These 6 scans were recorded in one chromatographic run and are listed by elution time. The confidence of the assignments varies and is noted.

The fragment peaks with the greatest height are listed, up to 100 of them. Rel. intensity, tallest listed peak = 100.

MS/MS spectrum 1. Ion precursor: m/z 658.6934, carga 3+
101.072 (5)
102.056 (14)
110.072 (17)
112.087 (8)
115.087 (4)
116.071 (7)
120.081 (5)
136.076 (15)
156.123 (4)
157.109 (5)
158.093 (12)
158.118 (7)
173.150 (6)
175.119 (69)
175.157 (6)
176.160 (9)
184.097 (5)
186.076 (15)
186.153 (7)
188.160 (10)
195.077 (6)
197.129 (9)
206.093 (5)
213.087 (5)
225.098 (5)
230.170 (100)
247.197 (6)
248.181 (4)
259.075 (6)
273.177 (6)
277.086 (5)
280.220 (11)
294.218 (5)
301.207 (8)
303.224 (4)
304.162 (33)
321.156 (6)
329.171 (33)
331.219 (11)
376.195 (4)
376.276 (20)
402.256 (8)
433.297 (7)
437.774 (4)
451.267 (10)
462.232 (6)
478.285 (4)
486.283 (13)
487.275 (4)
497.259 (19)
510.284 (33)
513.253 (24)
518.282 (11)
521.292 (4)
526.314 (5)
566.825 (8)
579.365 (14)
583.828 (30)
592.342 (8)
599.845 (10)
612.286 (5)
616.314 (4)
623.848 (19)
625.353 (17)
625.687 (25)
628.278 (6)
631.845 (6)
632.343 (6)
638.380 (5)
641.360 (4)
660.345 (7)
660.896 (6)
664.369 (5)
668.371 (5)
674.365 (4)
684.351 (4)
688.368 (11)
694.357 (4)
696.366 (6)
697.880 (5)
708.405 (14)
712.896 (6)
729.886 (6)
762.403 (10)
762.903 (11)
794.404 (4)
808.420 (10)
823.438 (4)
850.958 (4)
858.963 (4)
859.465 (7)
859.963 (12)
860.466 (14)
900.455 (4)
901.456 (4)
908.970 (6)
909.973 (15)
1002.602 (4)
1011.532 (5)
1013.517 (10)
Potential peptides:
  [TMT6plex]-TFSEK[TMT6plex]DK[Succinyl]EIYR (fairly high)
Modified residues: a TMT 6/10/11-plex tag on the N-terminus, a TMT 6/10/11-plex tag on K5 and succinylation on K7; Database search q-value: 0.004; Protein: Ryanodine receptor 1 (Ryr1, E9PZQ0); Protein's organism: Mus musculus
Fragment matches: imm(E) 102.056, imm(R-NH3) 112.087, imm(F) 120.081, imm(Y) 136.076, y1-H2O 157.109, y1-NH3 158.093, y1 175.119, cleaved tag 230.170, a1 303.224, y2-NH3 321.156, b1 331.219, y3 451.267, y6++ 462.232, b2 478.285, b5++ 526.314, b6++ 583.828, y7-NH3++ 632.343, b4 694.357, b7++ 697.880, b8++ 762.403, b8++ isotope 762.903, y5 808.420

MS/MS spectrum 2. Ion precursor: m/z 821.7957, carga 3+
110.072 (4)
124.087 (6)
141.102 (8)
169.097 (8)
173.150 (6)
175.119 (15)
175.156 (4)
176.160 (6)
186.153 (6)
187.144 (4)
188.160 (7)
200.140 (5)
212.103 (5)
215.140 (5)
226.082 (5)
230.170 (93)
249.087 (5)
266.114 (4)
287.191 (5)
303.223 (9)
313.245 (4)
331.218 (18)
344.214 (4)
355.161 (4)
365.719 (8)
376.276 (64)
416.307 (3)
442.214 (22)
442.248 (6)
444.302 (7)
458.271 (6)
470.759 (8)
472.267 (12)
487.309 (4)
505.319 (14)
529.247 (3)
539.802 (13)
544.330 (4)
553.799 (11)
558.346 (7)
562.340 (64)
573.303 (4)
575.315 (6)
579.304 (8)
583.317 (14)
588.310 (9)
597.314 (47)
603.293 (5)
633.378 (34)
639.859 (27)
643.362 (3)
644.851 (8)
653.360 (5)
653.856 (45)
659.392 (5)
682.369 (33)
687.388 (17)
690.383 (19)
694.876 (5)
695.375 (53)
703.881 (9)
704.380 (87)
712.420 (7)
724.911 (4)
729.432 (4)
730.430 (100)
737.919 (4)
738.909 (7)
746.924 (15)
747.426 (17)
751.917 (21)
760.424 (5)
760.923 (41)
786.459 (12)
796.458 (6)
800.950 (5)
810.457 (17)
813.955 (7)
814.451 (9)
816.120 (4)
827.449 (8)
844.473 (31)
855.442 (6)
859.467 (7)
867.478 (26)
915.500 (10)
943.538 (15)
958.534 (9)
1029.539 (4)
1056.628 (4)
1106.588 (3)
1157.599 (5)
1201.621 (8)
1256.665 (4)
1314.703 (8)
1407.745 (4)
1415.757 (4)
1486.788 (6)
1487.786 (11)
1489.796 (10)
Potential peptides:
  [TMT6plex]-D[Dehydrated]DSGK[TMT6plex]YSLTLVNPAGEK[TMT6plex] (low)
  [TMT6plex]-DD[Dehydrated]SGK[TMT6plex]YSLTLVNPAGEK[TMT6plex] (low)
Same sequence; the site is what is uncertain.
Protein: Titin (Ttn, A2ASS6); Protein's organism: Mus musculus
Fragment matches (top candidate): int. PA-CO 141.102, int. PA 169.097, int. LT-CO 187.144, int. NP 212.103, int. LT 215.140, cleaved tag 230.170, int. PAGE 355.161, y5++ 365.719, y1 376.276, b2 442.214, b5++ 472.267, y2-H2O 487.309, y2 505.319, b3 529.247, y3-H2O 544.330, b6++ 553.799, y3 562.340, b7-H2O++ 588.310, b7++ 597.314, y4 633.378, b8-H2O++ 644.851, b8++ 653.856, b9-H2O++ 695.375, b9++ 704.380, y5-H2O 712.420, y5 730.430, b10-H2O++ 751.917, b10++ 760.923, b11++ 810.457, precursor-NH3+++ 816.120, y6-NH3 827.449, y6 844.473, b12++ 867.478, y8 1056.628, b6 1106.588, b9 1407.745

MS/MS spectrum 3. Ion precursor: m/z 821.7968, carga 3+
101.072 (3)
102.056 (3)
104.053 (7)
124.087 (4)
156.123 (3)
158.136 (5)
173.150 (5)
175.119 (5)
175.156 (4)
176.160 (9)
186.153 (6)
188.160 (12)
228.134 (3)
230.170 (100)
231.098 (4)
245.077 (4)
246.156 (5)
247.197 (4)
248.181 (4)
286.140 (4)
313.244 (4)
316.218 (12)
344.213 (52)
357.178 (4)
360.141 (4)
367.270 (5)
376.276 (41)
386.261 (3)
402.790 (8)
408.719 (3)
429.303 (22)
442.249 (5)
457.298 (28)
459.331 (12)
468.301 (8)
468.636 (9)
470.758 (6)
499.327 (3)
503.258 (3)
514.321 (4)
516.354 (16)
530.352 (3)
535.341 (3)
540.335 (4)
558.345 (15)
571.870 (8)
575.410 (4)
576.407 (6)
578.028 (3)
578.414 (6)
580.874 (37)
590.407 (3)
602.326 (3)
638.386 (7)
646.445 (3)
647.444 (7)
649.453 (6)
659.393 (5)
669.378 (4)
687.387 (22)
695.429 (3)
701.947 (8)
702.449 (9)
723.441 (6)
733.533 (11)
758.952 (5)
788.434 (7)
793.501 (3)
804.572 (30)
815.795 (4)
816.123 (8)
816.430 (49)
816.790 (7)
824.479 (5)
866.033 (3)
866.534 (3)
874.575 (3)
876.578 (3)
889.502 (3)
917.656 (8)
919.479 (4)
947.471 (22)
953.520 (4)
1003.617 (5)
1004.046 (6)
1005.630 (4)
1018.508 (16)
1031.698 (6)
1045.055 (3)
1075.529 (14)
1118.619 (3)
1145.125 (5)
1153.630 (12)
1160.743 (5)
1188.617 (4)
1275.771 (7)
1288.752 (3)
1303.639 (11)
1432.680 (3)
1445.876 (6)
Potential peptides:
  [TMT6plex]-NLTEEMAALDEAVVRLTK[TMT6plex] at M+2 (high)
Modified residues: a TMT 6/10/11-plex tag on the N-terminus and a TMT 6/10/11-plex tag on K18; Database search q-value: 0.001; Protein: Myosin-7B (Myh7b, A2AQP0); Protein's organism: Mus musculus
Fragment matches: imm(E) 102.056, imm(M) 104.053, cleaved tag 230.170, a1 316.218, b1 344.213, int. TEE 360.141, y1 376.276, a2 429.303, b2 457.298, a3 530.352, b3-H2O 540.335, b3 558.345, y3 590.407, a4 659.393, b4-H2O 669.378, b4 687.387, a5 788.434, b5 816.430, a6 919.479, b6 947.471, b7 1018.508

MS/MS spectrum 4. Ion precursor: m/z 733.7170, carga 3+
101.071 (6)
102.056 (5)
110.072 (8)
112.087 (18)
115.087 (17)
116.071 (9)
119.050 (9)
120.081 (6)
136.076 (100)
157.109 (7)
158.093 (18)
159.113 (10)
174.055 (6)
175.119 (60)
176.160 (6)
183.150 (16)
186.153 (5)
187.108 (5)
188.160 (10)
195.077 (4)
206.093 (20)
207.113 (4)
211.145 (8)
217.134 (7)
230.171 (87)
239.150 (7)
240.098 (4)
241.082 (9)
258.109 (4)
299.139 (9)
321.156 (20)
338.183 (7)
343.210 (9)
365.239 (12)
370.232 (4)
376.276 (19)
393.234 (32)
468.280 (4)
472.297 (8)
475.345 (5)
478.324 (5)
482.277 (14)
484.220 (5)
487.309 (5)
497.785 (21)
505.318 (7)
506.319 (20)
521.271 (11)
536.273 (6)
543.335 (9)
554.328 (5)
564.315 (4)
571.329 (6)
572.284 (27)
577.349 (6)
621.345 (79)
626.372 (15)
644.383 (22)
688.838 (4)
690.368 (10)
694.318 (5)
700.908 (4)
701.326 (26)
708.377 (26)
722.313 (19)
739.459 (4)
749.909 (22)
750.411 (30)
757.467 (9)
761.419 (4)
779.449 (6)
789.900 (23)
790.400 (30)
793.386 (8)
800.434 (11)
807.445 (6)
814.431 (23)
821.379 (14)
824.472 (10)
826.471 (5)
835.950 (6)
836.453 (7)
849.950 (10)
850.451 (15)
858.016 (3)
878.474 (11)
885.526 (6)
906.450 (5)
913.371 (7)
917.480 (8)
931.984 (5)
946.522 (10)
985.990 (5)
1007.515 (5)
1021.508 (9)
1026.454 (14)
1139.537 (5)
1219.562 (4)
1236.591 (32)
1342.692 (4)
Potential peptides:
  [TMT6plex]-YLDSVRPLLD[Dehydrated]DEAYYR (low)
  [TMT6plex]-YLDSVRPLLDD[Dehydrated]EAYYR (low)
Same sequence; the site is what is uncertain.
Protein: Carnitine O-palmitoyltransferase 1, muscle isoform (Cpt1b, Q924X2); Protein's organism: Mus musculus
Fragment matches (top candidate): imm(E) 102.056, imm(R-NH3) 112.087, imm(Y) 136.076, y1-H2O 157.109, y1-NH3 158.093, int. SV-CO 159.113, y1 175.119, int. PL-CO 183.150, int. SV 187.108, int. PL 211.145, cleaved tag 230.171, y2-NH3 321.156, y2 338.183, int. SVR 343.210, a1 365.239, b1 393.234, a2 478.324, b6++ 482.277, y3-NH3 484.220, b2 506.319, int. PLLD[Dehydrated]D 536.273, y4 572.284, b3 621.345, b4-H2O 690.368, y5 701.326, b4 708.377, b11++ 749.909, b11++ isotope 750.411, a5 779.449, y13++ 789.900, y13++ isotope 790.400, b5 807.445, b12++ 814.431, b13++ 849.950, b13++ isotope 850.451, y7 913.371, b6-NH3 946.522, y8 1026.454, y9 1139.537, y10-NH3 1219.562, y10 1236.591

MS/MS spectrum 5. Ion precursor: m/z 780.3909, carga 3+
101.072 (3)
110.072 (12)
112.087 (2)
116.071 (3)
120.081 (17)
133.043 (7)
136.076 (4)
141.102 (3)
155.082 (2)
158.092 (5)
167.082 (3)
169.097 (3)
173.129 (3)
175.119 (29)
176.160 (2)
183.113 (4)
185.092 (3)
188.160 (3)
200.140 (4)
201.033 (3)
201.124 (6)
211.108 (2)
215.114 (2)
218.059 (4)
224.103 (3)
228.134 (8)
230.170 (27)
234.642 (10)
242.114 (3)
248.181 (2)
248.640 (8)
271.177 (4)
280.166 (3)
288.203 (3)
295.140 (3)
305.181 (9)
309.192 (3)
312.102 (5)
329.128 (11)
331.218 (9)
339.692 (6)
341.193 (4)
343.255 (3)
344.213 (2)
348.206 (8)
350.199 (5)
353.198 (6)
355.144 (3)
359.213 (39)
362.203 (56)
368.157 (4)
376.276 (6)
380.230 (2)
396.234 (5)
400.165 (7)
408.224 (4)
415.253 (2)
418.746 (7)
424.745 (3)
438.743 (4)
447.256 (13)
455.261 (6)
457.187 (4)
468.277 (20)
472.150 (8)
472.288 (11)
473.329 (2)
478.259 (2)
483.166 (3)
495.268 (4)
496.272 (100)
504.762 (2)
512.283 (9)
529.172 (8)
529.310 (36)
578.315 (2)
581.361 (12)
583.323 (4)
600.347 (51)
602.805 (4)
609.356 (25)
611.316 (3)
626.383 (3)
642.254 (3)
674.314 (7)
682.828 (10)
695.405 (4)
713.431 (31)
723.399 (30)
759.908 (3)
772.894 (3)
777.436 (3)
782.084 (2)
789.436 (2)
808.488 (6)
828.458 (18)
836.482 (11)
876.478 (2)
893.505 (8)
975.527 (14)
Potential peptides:
  [TMT6plex]-EHINLGC[Carbamidomethyl]D[Dehydrated]VDFDIAGPSIR (low)
  [TMT6plex]-EHINLGC[Carbamidomethyl]DVD[Dehydrated]FDIAGPSIR (low)
Same sequence; the site is what is uncertain.
Protein: Non-selective voltage-gated ion channel VDAC1 (Vdac1, Q60932); Protein's organism: Mus musculus
Fragment matches (top candidate): imm(H) 110.072, imm(R-NH3) 112.087, imm(F) 120.081, imm(C(cam)) 133.043, int. GP 155.082, y1-NH3 158.092, int. PS-H2O 167.082, int. SI-CO 173.129, y1 175.119, int. SI-H2O 183.113, int. PS 185.092, int. SI 201.124, int. GC[Carbamidomethyl] 218.059, int. GPS-H2O 224.103, y4-NH3++ 228.134, cleaved tag 230.170, int. GPS 242.114, b2++ 248.640, y2-NH3 271.177, y2 288.203, b3++ 305.181, a1 331.218, b4-H2O++ 353.198, b1 359.213, b4++ 362.203, b5++ 418.746, b6-NH3++ 438.743, b6++ 447.256, y4-NH3 455.261, a2 468.277, int. C[Carbamidomethyl]D[Dehydrated]VD 472.150, y4 472.288, b2-H2O 478.259, b2 496.272, y5-NH3 512.283, y5 529.310, a3 581.361, y6-NH3 583.323, y6 600.347, b3 609.356, b10-NH3++ 674.314, b10++ 682.828, a4 695.405, y7 713.431, b4 723.399, a5 808.488, y8 828.458, b5 836.482, b6-NH3 876.478, b6 893.505, y9 975.527

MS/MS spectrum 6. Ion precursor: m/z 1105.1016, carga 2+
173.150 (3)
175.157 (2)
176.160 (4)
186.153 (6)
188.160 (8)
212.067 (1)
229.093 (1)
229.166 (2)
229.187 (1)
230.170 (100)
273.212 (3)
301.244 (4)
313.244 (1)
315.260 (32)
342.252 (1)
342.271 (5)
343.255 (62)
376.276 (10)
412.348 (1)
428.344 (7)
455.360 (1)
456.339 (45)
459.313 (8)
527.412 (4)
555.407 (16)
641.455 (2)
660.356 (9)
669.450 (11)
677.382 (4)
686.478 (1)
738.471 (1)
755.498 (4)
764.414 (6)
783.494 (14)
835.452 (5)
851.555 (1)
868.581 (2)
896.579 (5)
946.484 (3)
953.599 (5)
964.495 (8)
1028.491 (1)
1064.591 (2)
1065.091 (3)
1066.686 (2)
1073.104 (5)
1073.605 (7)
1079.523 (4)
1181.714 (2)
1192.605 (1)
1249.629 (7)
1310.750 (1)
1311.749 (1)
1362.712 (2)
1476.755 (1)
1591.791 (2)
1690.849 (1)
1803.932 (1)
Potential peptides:
  [TMT6plex]-IIVNNLGIDEASW[Dioxidation]M[Oxidation]K[TMT6plex] (fairly high)
Modified residues: a TMT 6/10/11-plex tag on the N-terminus, dioxidation on W13, oxidation on M14 and a TMT 6/10/11-plex tag on K15; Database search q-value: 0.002; Protein: Ryanodine receptor 1 (Ryr1, E9PZQ0); Protein's organism: Mus musculus
Fragment matches: int. NN 229.093, cleaved tag 230.170, a1 315.260, b1 343.255, y1 376.276, a2 428.344, b2 456.339, y2-CH4SO 459.313, a3 527.412, b3 555.407, a4 641.455, b4 669.450, y3-CH4SO 677.382, a5 755.498, y4-CH4SO 764.414, b5 783.494, y5-CH4SO 835.452, a6 868.581, b6 896.579, b7 953.599, y6-CH4SO 964.495, y6 1028.491, b8 1066.686, precursor-CH4SO++ 1073.104, precursor-CH4SO++ isotope 1073.605, y7-CH4SO 1079.523, b9 1181.714, y8-CH4SO 1192.605, y9-CH4SO 1249.629, b10 1310.750, b10 isotope 1311.749, y10-CH4SO 1362.712, y11-CH4SO 1476.755

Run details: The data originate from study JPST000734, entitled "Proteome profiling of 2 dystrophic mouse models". The biological source of the sample is Mus musculus. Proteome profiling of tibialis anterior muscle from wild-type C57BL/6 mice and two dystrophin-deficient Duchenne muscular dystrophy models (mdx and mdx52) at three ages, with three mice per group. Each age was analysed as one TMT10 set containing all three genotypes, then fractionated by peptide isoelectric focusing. The sample: strain: C57BL/6 background; material: tibialis anterior muscle; health: mixed: healthy and Duchenne muscular dystrophy models; time: 16 weeks of age; multiplexed genotypes: wild type, mdx, mdx52 (3 mice each); fraction: IEF fraction 46. Digestion: trypsin. MS2 spectra: HCD, acquired on Q Exactive.